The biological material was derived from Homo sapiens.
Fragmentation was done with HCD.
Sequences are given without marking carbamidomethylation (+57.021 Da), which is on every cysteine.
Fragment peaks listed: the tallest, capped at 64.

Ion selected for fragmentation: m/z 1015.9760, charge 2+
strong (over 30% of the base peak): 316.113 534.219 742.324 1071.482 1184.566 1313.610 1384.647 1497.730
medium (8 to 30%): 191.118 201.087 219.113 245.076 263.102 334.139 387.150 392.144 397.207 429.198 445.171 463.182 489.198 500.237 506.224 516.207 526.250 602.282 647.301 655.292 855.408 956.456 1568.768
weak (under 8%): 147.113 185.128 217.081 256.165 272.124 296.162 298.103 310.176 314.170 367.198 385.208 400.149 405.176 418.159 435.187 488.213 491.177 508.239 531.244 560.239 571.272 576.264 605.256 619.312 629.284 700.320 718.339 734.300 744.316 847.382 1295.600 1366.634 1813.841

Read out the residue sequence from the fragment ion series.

The precursor appears at m/z 1015.9760 with charge 2+; its neutral mass is 2029.937 Da.

The y series is read from the C-terminus and starts from water plus a proton (19.018):
y1 147.113: +128.095 = K
y2 310.176: +163.063 = Y
y3 397.207: +87.031 = S
y4 526.250: +129.043 = E
y5 655.292: +129.042 = E
y6 742.324: +87.032 = S
y7 855.408: +113.084 = L/I
y8 956.456: +101.048 = T
y9 1071.482: +115.026 = D
y10 1184.566: +113.084 = L/I
y11 1313.610: +129.044 = E
y12 1384.647: +71.037 = A
y13 1497.730: +113.083 = L/I
y14 1568.768: +71.038 = A
Beyond the last y ion, up to the whole peptide (MH+): 462.18 = a gap of unknown composition

Reading the b ions from the N-terminus, with a proton (1.007) as the start:
b2 219.113: +218.106 = a gap that fits A + F (order open)
b3 334.139: +115.026 = D
b4 463.182: +129.043 = E
b5 534.219: +71.037 = A
b6 647.301: +113.082 = L/I
b7 718.339: +71.038 = A
b8 847.382: +129.043 = E

Sequence with mass gaps: <218.106>DEALAELDTLSEESYK. L stands for leucine or isoleucine, which have the same mass.

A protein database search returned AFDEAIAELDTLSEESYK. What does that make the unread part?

- AF: calculated 218.106, observed 218.106
Peptide mass: 2029.937 Da (calculated).

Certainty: firm
Fragment matches:
y(12)+ 1384.647
DEA internal 316.113
y(11)+ 1313.610
b(5)+ 534.219
y(9)+ 1071.482
y(10)+ 1184.566
y(13)+ 1497.730
y(6)+ 742.324
y(8)+ 956.456
b(4)+ 463.182
b(3)+ 334.139
DE internal 245.076
b(6)+ 647.301
y(4)+ 526.250
y(14)+ 1568.768
y(3)+ 397.207
y(7)+ 855.408
a(2)+ 191.118
a(5)+ 506.224
b(5)-H2O+ 516.207
y(5)+ 655.292
b(2)+ 219.113
FD internal 263.102
EA internal 201.087
DEAI internal 429.198
FDE internal 392.144
b(4)-H2O+ 445.171
b(8)+ 847.382
y(11)-H2O+ 1295.600
b(7)+ 718.339
y(12)-H2O+ 1366.634
EAI internal 314.170
y(2)+ 310.176
a(6)+ 619.312
a(4)+ 435.187
AI internal 185.128
EAIA internal 385.208
y(4)-H2O+ 508.239
DEA-H2O internal 298.103
y(1)+ 147.113
DT internal 217.081
EAI-H2O internal 296.162
AIA internal 256.165